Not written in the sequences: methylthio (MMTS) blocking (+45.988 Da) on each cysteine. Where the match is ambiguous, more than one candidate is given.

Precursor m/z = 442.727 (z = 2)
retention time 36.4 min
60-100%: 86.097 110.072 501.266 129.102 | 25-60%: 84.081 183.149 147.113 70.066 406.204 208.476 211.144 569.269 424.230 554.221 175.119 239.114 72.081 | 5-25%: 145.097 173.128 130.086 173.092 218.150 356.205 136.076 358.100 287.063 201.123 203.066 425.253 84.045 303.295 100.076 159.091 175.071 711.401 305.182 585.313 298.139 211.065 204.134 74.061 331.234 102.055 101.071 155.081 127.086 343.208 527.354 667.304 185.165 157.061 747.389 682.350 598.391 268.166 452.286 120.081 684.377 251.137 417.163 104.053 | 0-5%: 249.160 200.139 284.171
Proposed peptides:
1) HCAPVLAK 99%
Modified residues: only the fixed ones
Monoisotopic mass: 883.4408 Da
Intensity explained: 46%
Bond coverage: 6 of 7
Taxon: Mus musculus
Measured neutral mass: 883.439 Da
What each peak is:
m/z 70.066: immonium P
m/z 72.081: immonium V
m/z 84.081: immonium K-17
m/z 86.097: immonium L/I
m/z 110.072: immonium H
m/z 129.102: y1-18
m/z 130.086: y1-17
m/z 147.113: y1
m/z 200.139: y2-18
m/z 201.123: y2-17
m/z 218.150: y2
m/z 268.166: APV internal
m/z 287.063: b2
m/z 331.234: y3
m/z 358.100: b3
m/z 417.163: CAPV internal
m/z 527.354: y5
m/z 554.221: b5
m/z 598.391: y6
m/z 667.304: b6
m/z 747.389: y7

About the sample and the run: The sample was obtained from Mus musculus. Recorded for this sample: strain: TSGFP trophoblast stem cell line; material: trophoblast stem cells; genotype: Tbl1x-3xFlag overexpression; treatment: PD0325901; dose: 3 µM; extract: anti-FLAG co-immunoprecipitation of nuclear extract, on-bead digest; method: Q Exactive HF. Peptides were produced with trypsin as the protease. For these spectra the fragmentation method was HCD.